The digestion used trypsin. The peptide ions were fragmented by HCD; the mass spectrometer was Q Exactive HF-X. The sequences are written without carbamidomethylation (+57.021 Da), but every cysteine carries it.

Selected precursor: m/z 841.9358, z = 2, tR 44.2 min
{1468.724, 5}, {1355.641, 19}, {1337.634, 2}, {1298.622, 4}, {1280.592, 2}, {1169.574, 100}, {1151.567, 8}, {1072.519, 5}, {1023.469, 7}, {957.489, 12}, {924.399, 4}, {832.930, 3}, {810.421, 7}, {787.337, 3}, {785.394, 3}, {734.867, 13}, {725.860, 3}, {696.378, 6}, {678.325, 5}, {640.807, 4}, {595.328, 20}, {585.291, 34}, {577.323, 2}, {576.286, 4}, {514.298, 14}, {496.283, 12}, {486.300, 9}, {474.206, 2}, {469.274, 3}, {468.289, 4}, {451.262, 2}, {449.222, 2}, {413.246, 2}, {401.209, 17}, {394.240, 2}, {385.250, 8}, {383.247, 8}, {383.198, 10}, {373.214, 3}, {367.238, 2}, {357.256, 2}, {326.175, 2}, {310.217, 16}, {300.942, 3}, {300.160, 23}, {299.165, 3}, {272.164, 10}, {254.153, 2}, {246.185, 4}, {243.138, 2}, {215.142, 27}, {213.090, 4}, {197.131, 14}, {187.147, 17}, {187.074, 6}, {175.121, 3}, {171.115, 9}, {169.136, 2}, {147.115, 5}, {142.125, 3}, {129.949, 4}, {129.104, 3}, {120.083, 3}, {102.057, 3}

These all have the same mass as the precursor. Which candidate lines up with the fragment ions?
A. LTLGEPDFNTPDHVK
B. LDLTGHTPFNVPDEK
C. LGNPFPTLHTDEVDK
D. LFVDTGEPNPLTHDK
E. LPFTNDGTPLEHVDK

Candidate A. b and y ions that find a matching peak: 18 for A, 2 for B, 3 for C, 2 for D and 2 for E.

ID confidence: confident, 99%
Matched peaks: 102.057 -> imm. E | 120.083 -> imm. F | 129.104 -> y1-H2O | 147.115 -> y1 | 171.115 -> internal-LG | 187.074 -> internal-GE | 187.147 -> a2 | 197.131 -> b2-H2O | 213.090 -> internal-PD | 215.142 -> b2 | 246.185 -> y2 | 254.153 -> internal-TLG-H2O | 272.164 -> internal-TLG | 300.160 -> internal-LGE | 310.217 -> b3-H2O | 357.256 -> a4 | 367.238 -> b4-H2O | 383.247 -> y3 | 385.250 -> b4 | 401.209 -> internal-TLGE | 449.222 -> internal-PDHV | 474.206 -> internal-PDFN | 486.300 -> a5 | 496.283 -> b5-H2O | 514.298 -> b5 | 576.286 -> y10-H2O²⁺ | 577.323 -> y5-H2O | 585.291 -> y10²⁺ | 595.328 -> y5 | 640.807 -> y11-H2O²⁺ | 678.325 -> y12²⁺ | 696.378 -> y6 | 725.860 -> y13-H2O²⁺ | 734.867 -> y13²⁺ | 785.394 -> y14²⁺ | 810.421 -> y7 | 832.930 -> precursor-H2O²⁺ | 957.489 -> y8 | 1072.519 -> y9 | 1151.567 -> y10-H2O | 1169.574 -> y10 | 1298.622 -> y11 | 1337.634 -> y12-H2O | 1355.641 -> y12 | 1468.724 -> y13